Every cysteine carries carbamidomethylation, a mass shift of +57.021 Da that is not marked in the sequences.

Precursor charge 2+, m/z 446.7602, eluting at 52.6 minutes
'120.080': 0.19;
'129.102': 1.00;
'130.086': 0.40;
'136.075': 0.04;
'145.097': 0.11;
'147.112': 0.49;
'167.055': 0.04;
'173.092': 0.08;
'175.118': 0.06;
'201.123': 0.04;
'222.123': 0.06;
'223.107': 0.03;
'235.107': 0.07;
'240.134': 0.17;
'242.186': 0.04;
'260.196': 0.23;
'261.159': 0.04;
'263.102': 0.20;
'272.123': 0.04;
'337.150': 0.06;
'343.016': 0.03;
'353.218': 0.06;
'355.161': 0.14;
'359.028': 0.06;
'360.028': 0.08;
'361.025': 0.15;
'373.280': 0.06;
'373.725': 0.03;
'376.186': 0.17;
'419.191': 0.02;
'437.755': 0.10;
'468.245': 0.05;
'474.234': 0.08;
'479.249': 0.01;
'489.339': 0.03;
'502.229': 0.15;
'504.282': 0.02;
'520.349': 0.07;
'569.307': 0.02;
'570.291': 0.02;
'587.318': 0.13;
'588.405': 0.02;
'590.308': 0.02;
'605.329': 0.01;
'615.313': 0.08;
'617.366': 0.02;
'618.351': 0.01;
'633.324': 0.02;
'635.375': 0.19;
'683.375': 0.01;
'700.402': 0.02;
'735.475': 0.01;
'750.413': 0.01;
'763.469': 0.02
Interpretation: EKDFLLK, fairly confident
PTMs: none | Mass error: -0.8 ppm | Intensity explained: 74% | Cleavages seen: 6 of 6
Fragment assignments: Imm-F 120.08; y1-H2O 129.10; y1-NH3 130.09; y1 147.11; DF-CO internal 235.11; b2-H2O 240.13; y2-H2O 242.19; y2 260.20; FL internal 261.16; DF internal 263.10; b3-H2O 355.16; y3 373.28; y6-NH3++ 373.73; DFL internal 376.19; prec-H2O++ 437.76; b4-H2O 502.23; KDFL internal 504.28; y4 520.35; a5 605.33; b5-H2O 615.31; y5-H2O 617.37; y5-NH3 618.35; b5 633.32; y5 635.38; y6 763.47

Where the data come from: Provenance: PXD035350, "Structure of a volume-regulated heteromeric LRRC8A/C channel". Species listed for the study: Homo sapiens and Mus musculus. Enzyme used for proteolysis: trypsin. Which instrument? Orbitrap Exploris 480.